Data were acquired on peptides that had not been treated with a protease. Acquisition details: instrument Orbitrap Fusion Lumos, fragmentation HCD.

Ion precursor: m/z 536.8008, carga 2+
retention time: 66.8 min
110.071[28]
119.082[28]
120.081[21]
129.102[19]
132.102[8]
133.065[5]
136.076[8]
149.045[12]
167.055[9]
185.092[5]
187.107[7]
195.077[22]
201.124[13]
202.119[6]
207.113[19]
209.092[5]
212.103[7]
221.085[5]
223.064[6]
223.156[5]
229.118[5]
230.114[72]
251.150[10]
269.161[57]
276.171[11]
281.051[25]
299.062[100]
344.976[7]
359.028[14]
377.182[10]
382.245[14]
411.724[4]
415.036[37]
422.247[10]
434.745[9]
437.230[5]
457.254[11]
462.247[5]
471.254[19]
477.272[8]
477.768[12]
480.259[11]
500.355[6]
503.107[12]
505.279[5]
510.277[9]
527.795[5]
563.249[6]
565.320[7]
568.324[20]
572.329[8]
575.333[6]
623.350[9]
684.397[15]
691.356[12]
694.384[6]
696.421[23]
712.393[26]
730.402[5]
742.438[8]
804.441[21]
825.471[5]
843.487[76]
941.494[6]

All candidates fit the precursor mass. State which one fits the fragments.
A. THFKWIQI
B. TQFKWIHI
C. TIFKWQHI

Choice B (TQFKWIHI).

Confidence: 99%
Peak assignments: 132.102 -> y1, 269.161 -> y2, 382.245 -> y3, 568.324 -> y4, 696.421 -> y5, 843.487 -> y6, 422.247 -> y6^2, 230.114 -> b2, 377.182 -> b3, 505.279 -> b4, 691.356 -> b5, 804.441 -> b6, 941.494 -> b7, 471.254 -> b7^2, 251.150 -> y2-H2O, 477.768 -> y7-NH3^2, 212.103 -> b2-H2O, 462.247 -> b7-H2O^2, 202.119 -> a2, 527.795 -> prec-H2O^2, 276.171 -> int FK, 437.230 -> int WIH, 565.320 -> int KWIH, 575.333 -> int FKWI, 110.071 -> imm. H, 120.081 -> imm. F